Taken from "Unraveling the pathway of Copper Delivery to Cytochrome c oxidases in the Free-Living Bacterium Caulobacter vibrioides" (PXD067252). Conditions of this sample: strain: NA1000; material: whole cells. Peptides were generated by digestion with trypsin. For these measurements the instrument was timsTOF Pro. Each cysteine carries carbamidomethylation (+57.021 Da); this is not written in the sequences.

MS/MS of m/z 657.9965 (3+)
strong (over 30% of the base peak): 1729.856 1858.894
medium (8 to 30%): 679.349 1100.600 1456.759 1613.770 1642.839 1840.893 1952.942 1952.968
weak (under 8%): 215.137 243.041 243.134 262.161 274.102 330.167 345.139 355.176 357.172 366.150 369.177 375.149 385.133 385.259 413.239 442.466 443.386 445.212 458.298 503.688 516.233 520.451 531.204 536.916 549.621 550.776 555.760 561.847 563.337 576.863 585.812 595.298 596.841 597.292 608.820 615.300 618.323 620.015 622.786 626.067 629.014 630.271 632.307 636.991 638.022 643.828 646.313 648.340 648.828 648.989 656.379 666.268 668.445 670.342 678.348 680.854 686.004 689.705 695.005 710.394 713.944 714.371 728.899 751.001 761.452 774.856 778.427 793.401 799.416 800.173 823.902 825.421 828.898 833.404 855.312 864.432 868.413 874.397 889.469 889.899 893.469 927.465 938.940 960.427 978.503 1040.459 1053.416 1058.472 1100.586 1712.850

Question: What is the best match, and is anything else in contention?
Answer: LESGEVAADKFDFQFLR - 99%

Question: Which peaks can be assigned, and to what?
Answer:
215.137,a2
243.134,b2
274.102,int ESG
330.167,b3
369.177,b4-H2O
516.233,b5
563.337,y4
597.292,b6-H2O
615.300,b6
622.786,b12-H2O^2
643.828,y10^2
670.342,y11-H2O^2
679.349,y11^2
710.394,y5
793.401,y13^2
825.421,y6
1100.586,y8
1456.759,y12
1642.839,y14
1712.850,y15-NH3
1729.856,y15
1840.893,y16-H2O
1858.894,y16

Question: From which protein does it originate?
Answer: Conserved hypothetical membrane protein (CCNA_03532, A0A0H3CDJ6), residues 390 to 406.

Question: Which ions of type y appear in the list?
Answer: y4, y5, y6, y8, y10, y11, y12, y13, y14, y15 and y16.